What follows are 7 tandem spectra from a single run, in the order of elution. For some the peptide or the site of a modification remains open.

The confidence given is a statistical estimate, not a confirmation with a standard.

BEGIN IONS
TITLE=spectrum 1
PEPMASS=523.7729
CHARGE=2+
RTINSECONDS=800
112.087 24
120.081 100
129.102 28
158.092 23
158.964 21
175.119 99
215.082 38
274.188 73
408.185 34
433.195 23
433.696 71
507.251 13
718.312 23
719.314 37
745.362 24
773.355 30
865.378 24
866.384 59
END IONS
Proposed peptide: KAADVHEVR + a sodium ion in place of a proton (+21.982 Da) (site open)
Confidence: good, 90%
Marked peaks: {"112.087": "immonium R-NH3", "158.092": "y1-NH3", "175.119": "y1", "274.188": "y2", "408.185": "b4", "507.251": "b5", "745.362": "a7", "773.355": "b7"}

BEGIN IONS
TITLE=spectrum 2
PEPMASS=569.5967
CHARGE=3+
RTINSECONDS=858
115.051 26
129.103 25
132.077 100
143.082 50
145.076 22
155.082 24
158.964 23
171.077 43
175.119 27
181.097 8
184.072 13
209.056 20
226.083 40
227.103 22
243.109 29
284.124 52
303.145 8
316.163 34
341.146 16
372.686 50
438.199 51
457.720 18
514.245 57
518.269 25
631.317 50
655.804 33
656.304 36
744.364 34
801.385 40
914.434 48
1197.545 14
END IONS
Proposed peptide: NQP[Oxidation]GPP[Oxidation]GP[Oxidation]P[Oxidation]GP[Oxidation]P[Oxidation]GSAGAR
Confidence: tentative, 45%
Close rivals: NQPGP[Oxidation]P[Oxidation]GP[Oxidation]P[Oxidation]GP[Oxidation]P[Oxidation]GSAGAR [speculative, 25%]
These differ only in where the modification sits.
Marked peaks (top candidate): {"143.082": "int P[Oxidation]G-CO", "155.082": "int GP", "171.077": "int P[Oxidation]G", "175.119": "y1", "226.083": "b2-NH3", "227.103": "int P[Oxidation]P[Oxidation]", "243.109": "b2", "284.124": "int P[Oxidation]GP[Oxidation]", "316.163": "y7(2+)", "341.146": "int GP[Oxidation]P[Oxidation]G", "372.686": "y8(2+)", "438.199": "int P[Oxidation]GPP[Oxidation]G", "457.720": "y10(2+)", "514.245": "y11(2+)", "518.269": "y6", "631.317": "y7", "744.364": "y8", "801.385": "y9", "914.434": "y10", "1197.545": "y13"}

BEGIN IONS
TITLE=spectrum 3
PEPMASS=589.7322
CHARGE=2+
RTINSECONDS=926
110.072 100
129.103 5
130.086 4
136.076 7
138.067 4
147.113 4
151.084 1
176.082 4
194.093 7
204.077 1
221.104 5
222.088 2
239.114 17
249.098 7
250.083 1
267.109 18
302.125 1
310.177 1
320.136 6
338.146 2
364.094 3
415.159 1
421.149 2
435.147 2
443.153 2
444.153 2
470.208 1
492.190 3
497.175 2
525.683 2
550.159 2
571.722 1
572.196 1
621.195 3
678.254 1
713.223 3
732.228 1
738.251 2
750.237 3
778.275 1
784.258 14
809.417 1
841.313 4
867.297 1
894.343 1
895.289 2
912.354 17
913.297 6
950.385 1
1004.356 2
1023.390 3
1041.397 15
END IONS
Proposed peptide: HEAYGEC[Carbamidomethyl]YK with a sodium ion in place of a proton (+21.982 Da); the site is not settled
Confidence: good, 90%
Marked peaks: {"110.072": "immonium H", "129.103": "y1-H2O", "130.086": "y1-NH3", "136.076": "immonium Y", "147.113": "y1", "239.114": "a2", "249.098": "b2-H2O", "267.109": "b2", "310.177": "y2", "320.136": "b3-H2O", "338.146": "b3", "435.147": "b7(2+)", "443.153": "int AYGE[Cation:Na]", "470.208": "y3", "678.254": "y5", "841.313": "y6", "894.343": "y7-H2O", "912.354": "y7", "1023.390": "y8-H2O", "1041.397": "y8"}

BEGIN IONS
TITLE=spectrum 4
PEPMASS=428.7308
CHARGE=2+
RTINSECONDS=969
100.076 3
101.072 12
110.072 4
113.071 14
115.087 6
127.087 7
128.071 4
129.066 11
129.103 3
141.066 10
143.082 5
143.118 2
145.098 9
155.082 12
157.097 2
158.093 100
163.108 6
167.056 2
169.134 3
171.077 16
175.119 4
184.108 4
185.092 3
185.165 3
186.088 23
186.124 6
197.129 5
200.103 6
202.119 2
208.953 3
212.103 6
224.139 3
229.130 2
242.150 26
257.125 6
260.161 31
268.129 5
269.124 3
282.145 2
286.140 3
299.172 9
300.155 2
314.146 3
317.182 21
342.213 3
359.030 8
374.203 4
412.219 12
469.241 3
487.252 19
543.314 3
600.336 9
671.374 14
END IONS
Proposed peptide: QGALGEPGK
Confidence: speculative, 35%
Marked peaks: {"101.072": "a1", "127.087": "int PG-CO", "129.066": "int GA", "129.103": "y1-H2O", "155.082": "int PG", "158.093": "a2", "186.088": "b2", "186.124": "y2-H2O", "229.130": "a3", "242.150": "int GAL", "257.125": "b3", "282.145": "int LGE-H2O", "299.172": "int GALG", "300.155": "int LGE", "412.219": "y4-H2O", "469.241": "y5-H2O", "487.252": "y5", "600.336": "y6", "671.374": "y7"}

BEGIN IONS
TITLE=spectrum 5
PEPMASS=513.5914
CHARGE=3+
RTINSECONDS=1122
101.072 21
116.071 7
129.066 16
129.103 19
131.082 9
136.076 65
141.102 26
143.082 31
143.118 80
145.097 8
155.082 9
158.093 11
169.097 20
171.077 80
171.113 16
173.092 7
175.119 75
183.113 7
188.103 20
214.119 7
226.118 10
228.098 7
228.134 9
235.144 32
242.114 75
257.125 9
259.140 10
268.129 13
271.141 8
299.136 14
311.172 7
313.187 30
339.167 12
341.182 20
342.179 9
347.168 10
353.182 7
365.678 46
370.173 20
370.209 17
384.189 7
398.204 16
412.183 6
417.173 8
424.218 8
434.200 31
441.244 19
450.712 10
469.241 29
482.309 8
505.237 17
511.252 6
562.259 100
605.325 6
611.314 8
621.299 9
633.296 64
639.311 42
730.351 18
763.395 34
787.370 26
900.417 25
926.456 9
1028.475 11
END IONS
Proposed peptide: GIP[Oxidation]GAVGAP[Oxidation]GPAGASGDR
Confidence: fair, 70%
Marked peaks: {"101.072": "int GA-CO", "129.066": "int GA", "141.102": "int PA-CO", "143.082": "int P[Oxidation]G-CO", "143.118": "a2", "155.082": "int GP", "158.093": "y1-NH3", "169.097": "int PA", "171.077": "int P[Oxidation]G", "171.113": "b2", "175.119": "y1", "226.118": "int GPA", "228.134": "int GAV", "242.114": "int P[Oxidation]GA", "268.129": "int P[Oxidation]GP", "299.136": "int GAP[Oxidation]G", "313.187": "a4", "339.167": "int AP[Oxidation]GP", "341.182": "b4", "347.168": "y3", "365.678": "y8(2+)", "384.189": "int PAGAS", "398.204": "int P[Oxidation]GAVG", "417.173": "y4-NH3", "434.200": "y4", "450.712": "y10(2+)", "469.241": "int P[Oxidation]GAVGA", "505.237": "y5", "562.259": "y6", "633.296": "y7", "730.351": "y8", "787.370": "y9", "900.417": "y10", "1028.475": "y12"}

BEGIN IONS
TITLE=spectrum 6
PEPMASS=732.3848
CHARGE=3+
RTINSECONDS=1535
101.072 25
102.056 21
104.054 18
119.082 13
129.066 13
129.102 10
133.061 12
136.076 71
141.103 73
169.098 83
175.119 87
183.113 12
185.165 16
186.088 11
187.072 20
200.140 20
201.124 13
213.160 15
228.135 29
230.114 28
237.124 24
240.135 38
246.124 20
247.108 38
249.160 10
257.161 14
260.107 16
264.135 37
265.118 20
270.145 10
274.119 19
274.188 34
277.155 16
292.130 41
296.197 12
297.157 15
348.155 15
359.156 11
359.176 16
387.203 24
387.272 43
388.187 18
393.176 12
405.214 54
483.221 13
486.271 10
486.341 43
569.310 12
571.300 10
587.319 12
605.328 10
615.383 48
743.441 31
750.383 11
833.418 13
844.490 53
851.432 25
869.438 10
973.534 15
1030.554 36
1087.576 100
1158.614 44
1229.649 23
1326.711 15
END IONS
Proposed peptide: QYLVTYTPAAGGETQEVLVR
Confidence: fair, 75%
Marked peaks: {"101.072": "a1", "102.056": "immonium E", "129.066": "int AG", "136.076": "immonium Y", "141.103": "int PA-CO", "169.098": "int PA", "175.119": "y1", "183.113": "int VT-H2O", "185.165": "int LV-CO", "186.088": "int AGG", "187.072": "int GE", "201.124": "int VT", "213.160": "int LV", "230.114": "int TQ", "237.124": "int TY-CO", "240.135": "int PAA", "247.108": "int TY-H2O", "249.160": "int YL-CO", "257.161": "y2-NH3", "264.135": "a2", "265.118": "int TY", "270.145": "int TPA", "274.119": "b2-H2O", "274.188": "y2", "277.155": "int YL", "292.130": "b2", "297.157": "int PAAG", "359.156": "int ETQ", "387.203": "b3-H2O", "387.272": "y3", "388.187": "b3-NH3", "405.214": "b3", "483.221": "int PAAGGE", "486.271": "b4-H2O", "486.341": "y4", "571.300": "y11-NH3(2+)", "587.319": "b5-H2O", "605.328": "b5", "615.383": "y5", "743.441": "y6", "750.383": "b6-H2O", "844.490": "y7", "851.432": "b7-H2O", "869.438": "b7", "973.534": "y8", "1030.554": "y9", "1087.576": "y10", "1158.614": "y11", "1229.649": "y12", "1326.711": "y13"}

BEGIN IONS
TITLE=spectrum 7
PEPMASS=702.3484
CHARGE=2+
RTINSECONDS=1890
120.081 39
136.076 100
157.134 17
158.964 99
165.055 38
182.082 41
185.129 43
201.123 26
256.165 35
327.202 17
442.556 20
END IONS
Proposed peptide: LAAAVSNFGYDLY
Confidence: good, 85%
Mods: none; Monoisotopic mass: 1402.6769 Da
Marked peaks: {"120.081": "immonium F", "136.076": "immonium Y", "157.134": "a2", "182.082": "y1", "185.129": "b2", "256.165": "b3", "327.202": "b4"}

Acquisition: The specimen is from Mus musculus. Recorded for this sample: material: plantaris tendon; genotype: scleraxis mutant; treatment: mechanical overload; time: 14 days overload; extract: 4 M guanidine-HCl soluble fraction. The protease used was trypsin. Instrument: Q Exactive.